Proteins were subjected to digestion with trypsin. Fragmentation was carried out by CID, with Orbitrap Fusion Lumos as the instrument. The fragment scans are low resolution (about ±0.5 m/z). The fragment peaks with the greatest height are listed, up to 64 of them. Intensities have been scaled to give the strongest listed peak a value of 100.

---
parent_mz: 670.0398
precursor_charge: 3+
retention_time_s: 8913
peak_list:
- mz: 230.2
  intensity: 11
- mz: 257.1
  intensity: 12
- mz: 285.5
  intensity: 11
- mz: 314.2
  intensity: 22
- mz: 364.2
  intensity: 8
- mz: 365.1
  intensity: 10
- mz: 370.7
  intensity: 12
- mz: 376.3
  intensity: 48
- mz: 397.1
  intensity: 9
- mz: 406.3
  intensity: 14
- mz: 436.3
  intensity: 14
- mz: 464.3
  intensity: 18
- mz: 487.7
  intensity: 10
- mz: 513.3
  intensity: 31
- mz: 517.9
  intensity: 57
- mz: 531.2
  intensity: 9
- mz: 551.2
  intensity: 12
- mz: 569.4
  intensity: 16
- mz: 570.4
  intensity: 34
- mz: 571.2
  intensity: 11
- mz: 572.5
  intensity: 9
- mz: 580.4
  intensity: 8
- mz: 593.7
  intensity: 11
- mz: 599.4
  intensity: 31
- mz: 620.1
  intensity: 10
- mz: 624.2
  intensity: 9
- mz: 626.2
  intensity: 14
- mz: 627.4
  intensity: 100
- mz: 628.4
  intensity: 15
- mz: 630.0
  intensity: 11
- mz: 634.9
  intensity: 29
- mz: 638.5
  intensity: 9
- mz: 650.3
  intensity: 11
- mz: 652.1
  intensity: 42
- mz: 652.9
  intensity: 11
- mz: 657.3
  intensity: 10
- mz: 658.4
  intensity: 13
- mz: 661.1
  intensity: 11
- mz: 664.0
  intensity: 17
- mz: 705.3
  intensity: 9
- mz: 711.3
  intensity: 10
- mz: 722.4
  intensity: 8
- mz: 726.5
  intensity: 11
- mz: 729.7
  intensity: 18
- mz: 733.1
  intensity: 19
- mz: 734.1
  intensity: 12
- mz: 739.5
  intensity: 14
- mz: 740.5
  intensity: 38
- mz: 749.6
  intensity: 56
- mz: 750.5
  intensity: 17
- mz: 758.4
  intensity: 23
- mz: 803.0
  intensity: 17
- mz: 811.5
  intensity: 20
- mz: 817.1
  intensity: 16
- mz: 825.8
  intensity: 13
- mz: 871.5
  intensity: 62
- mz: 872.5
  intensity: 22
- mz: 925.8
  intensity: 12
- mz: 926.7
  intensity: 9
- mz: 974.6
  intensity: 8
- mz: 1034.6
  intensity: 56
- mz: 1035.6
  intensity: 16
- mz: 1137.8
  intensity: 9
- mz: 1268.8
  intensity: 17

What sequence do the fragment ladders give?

With a charge of 3+, the precursor at m/z 670.0398 amounts to 2007.098 Da as a neutral molecule.

y ladder, read from the C-terminal end, beginning with water plus a proton (19.018):
y1 376.3: +357.3 = K(+229.16)
y2 513.3: +137.0 = H
y3 570.4: +57.1 = G
y4 627.4: +57.0 = G
y5 740.5: +113.1 = L/I
y6 811.5: +71.0 = A
y7 974.6: +163.1 = Y
y8 1137.8: +163.2 = Y
Final y -> MH+: 870.3 = a gap (residues unknown)

b ions in order from the N-terminus, measured from a proton (1.007):
b? 758.4: +757.4 = a gap (residues unknown)
b? 871.5: +113.1 = L/I
b? 1034.6: +163.1 = Y
b? 1268.8: +234.2 = a gap that could be A + Y, or F + S, or H + P, or M(+15.99) + S

Partial sequence: {757.4}LYYALGGHK[TMT6plex]. Any L could be I.

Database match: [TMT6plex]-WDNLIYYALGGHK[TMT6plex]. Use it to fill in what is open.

The gap of 757.4 is [TMT6plex]-WDNL, calculated 757.396.
Whole peptide: calculated 2007.098 Da, measured 2007.098.

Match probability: 0.99
Assignments: 376.3 y1 | 406.3 y6^2 | 513.3 y2 | 517.9 b6^2 | 569.4 y8^2 | 570.4 y3 | 571.2 y3 isotope | 599.4 b7^2 | 627.4 y4 | 628.4 y4 isotope | 634.9 b8^2 | 722.4 y5-H2O | 739.5 y11^2 or b11-H2O^2 | 740.5 y5 | 758.4 b4 | 811.5 y6 | 817.1 b12^2 | 871.5 b5 | 872.5 b5 isotope | 974.6 y7 | 1034.6 b6 | 1035.6 b6 isotope | 1137.8 y8 | 1268.8 b8